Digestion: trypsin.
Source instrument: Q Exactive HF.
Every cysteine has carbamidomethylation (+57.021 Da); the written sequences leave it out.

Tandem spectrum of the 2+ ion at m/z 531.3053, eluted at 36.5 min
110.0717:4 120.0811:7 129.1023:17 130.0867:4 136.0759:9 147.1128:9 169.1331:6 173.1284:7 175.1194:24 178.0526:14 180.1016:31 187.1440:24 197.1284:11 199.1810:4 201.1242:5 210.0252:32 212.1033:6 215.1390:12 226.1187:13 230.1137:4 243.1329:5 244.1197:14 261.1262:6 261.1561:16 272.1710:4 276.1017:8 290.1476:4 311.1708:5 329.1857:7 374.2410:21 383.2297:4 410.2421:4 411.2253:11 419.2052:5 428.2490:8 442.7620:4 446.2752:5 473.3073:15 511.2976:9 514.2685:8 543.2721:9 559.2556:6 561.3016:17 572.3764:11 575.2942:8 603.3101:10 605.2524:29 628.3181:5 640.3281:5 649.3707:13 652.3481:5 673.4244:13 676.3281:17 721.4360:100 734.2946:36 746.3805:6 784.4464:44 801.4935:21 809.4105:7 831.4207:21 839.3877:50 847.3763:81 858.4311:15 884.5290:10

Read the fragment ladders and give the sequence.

Precursor (2+) at m/z 531.3053: neutral mass 1060.596 Da.

y series | from C-terminus | start H2O + H+ (19.018):
y1 147.1128: +128.0950 = K
y2 261.1561: +114.0433 = N
y3 374.2410: +113.0849 = L/I
y4 473.3073: +99.0663 = V
y5 572.3764: +99.0691 = V
y6 673.4244: +101.0480 = T
What is left from the last y ion to MH+: 388.18 = a gap, left open

Together the steps give [gap 388.18]TVVLNK, with each open stretch written as its mass. Read L as L or I.

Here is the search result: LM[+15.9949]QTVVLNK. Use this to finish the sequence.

- LM[+15.9949]Q: calculated 388.178, observed 388.18
The peptide's calculated mass is 1060.595 Da.

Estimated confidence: 99%
Fragment matches:
ion	m/z
y1-H2O	129.1023
y1-NH3	130.0867
y1	147.1128
b2-CH4SO	197.1284
b2	261.1262
y2	261.1561
y3	374.2410
y4	473.3073
y5	572.3764
y6	673.4244